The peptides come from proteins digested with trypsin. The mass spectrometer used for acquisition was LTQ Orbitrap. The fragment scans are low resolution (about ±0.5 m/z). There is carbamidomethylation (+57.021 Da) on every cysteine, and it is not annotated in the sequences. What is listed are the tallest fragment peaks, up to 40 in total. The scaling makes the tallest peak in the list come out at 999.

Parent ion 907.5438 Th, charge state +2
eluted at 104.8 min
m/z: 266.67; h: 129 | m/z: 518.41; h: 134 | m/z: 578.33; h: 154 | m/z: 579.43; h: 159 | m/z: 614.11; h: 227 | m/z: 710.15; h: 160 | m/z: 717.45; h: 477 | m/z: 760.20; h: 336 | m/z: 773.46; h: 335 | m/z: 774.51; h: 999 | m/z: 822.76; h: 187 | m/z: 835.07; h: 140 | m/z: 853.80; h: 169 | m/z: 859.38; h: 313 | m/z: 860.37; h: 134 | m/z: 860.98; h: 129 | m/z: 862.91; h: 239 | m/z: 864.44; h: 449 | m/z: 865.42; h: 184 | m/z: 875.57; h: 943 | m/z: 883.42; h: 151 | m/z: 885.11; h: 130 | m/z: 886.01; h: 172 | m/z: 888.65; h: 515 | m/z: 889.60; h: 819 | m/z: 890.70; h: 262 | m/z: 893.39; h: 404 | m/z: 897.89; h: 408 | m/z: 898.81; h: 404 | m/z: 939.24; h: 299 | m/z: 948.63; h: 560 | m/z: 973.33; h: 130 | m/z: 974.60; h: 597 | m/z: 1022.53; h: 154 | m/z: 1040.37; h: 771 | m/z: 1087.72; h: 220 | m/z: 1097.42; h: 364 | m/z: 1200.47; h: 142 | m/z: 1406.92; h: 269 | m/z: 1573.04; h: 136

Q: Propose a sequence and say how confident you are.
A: QLDSGLLLVTGPLVINR(+6.02), probability 0.99

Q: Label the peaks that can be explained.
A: 717.45 -> y6, 774.51 -> y7, 875.57 -> y8, 974.60 -> y9, 1087.72 -> y10, 1200.47 -> y11, 1573.04 -> y15, 614.11 -> b6, 1040.37 -> b10, 1097.42 -> b11, 1406.92 -> b14, 1022.53 -> b10-H2O

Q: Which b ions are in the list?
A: b6, b10, b11 and b14.

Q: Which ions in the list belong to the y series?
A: y6, y7, y8, y9, y10, y11 and y15.

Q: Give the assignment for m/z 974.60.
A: m/z 974.60 is identified as y9, representing the last 9 residues (VTGPLVINR), charge 1+.